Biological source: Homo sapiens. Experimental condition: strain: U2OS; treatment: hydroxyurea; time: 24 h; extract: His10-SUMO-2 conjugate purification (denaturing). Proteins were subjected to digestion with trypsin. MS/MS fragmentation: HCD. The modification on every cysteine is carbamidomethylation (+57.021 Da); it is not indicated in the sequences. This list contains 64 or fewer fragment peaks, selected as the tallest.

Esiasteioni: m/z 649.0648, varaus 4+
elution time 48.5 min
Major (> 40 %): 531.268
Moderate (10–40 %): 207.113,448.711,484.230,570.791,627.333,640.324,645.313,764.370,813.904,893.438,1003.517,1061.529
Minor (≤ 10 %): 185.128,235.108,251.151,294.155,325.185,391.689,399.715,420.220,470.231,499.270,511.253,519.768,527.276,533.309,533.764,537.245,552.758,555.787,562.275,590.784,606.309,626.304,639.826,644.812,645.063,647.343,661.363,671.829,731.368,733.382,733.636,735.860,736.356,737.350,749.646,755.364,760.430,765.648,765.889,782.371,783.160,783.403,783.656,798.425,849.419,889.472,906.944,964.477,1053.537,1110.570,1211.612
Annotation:
y4 420.220
y5 533.309
y6 661.363
y7 798.425
y7^2+ 399.715
y10 1053.537
y10^2+ 527.276
y11 1110.570
y11^2+ 555.787
y12 1211.612
y12^2+ 606.309
y13^2+ 671.829
y15^2+ 735.860
y16^2+ 764.370
y17^2+ 813.904
y18^2+ 849.419
b5 645.313
b6 782.371
b6^2+ 391.689
b7^2+ 448.711
b8^2+ 484.230
b9^2+ 533.764
b10^2+ 562.275
b11^2+ 590.784
b12^2+ 626.304
y9-17^2+ 470.231
y16-18^2+ 755.364
prec-17^4+ 644.812
prec-17^4+ isotope 645.063
y15^2+ isotope 736.356
Peptide: (+43.01)-RNISMHNAVGGAMTGPGTHQLSSAR
Estimated probability: 0.99
Elemental formula: C104H173N39O35S2 | Monoisotopic mass: 2592.2398 Da | Intensity explained: 41% | Cleavages seen: 15 of 24 | Protein match: Cyclic AMP-responsive element-binding protein 5 (CREB5, Q02930) | Protein positions: 97-121 | Organism: Homo sapiens | Neutral mass: 2592.230 Da